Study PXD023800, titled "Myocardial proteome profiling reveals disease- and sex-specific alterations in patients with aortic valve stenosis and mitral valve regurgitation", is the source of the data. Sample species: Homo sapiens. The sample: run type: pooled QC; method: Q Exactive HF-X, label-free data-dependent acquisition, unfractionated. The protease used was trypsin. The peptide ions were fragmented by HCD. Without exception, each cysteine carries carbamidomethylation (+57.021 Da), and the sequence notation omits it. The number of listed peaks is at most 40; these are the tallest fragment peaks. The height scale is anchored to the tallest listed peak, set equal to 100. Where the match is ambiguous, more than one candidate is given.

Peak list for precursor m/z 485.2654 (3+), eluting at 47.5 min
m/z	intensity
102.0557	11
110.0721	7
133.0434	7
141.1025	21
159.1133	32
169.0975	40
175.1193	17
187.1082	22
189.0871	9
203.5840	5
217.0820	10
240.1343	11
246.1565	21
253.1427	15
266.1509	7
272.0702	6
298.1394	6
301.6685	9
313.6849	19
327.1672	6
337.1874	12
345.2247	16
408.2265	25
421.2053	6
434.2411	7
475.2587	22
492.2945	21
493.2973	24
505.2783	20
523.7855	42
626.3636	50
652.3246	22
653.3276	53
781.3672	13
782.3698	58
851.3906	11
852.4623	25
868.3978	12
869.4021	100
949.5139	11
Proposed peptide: APAPAPPPEPERPK [near certain, 98%]
PTMs: none
Calculated mass: 1452.7725 Da
Intensity explained: 39%
Backbone bonds with an ion: 7 of 13
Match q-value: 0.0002
Protein: Myosin light chain 3 (MYL3, P08590)
Measured neutral mass: 1452.774 Da
Peptide ends: one end was not made by the enzyme
Residues the ladder does not order: A1-P2, P8-E9, P10-K14
What each peak is: y5 (626.3636) | y9^2 (523.7855) | b2 (169.0975) | y7 (852.4623) | b5 (408.2265) | y8^2 (475.2587) | a2 (141.1025) | b6 (505.2783) | y5^2 (313.6849) | b4 (337.1874) | b3 (240.1343) | y8 (949.5139) | immonium E (102.0557) | int(PAP) (266.1509) | int(PAPAP) (434.2411)